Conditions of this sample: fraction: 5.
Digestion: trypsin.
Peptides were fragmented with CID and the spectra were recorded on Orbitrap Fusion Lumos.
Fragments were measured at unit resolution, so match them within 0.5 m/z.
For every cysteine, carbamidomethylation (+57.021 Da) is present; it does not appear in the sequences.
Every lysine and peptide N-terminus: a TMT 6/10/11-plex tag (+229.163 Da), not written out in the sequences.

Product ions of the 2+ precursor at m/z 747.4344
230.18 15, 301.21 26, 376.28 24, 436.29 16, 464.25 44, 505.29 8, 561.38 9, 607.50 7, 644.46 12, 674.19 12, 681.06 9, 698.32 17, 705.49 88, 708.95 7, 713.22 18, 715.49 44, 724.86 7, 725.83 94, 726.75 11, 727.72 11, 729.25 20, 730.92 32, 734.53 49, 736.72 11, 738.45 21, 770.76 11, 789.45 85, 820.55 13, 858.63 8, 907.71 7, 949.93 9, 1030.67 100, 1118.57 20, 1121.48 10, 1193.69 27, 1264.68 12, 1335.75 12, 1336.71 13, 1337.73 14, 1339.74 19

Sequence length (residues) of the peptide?
The peptide is 9 residues long.

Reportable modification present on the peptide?
The answer is no.

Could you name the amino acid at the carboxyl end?
Lysine [K].

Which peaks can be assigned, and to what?
b1 = 301.21; y1 = 376.28; a2 = 436.29; b2 = 464.25; y2 = 505.29; b3 = 561.38; y4 = 705.49; precursor-18^2+ = 738.45; b5 = 789.45; y5 = 820.55; y7 = 1030.67; b8 = 1118.57; y8 = 1193.69

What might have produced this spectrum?
AYPLDSLEK
Certainty: almost certain, 99%

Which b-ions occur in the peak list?
b1, b2, b3, b5 and b8.

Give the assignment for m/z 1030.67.
Ion y7 is the peak at m/z 1030.67: the last 7 residues (PLDSLEK), charge 1+.

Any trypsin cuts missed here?
No site was missed.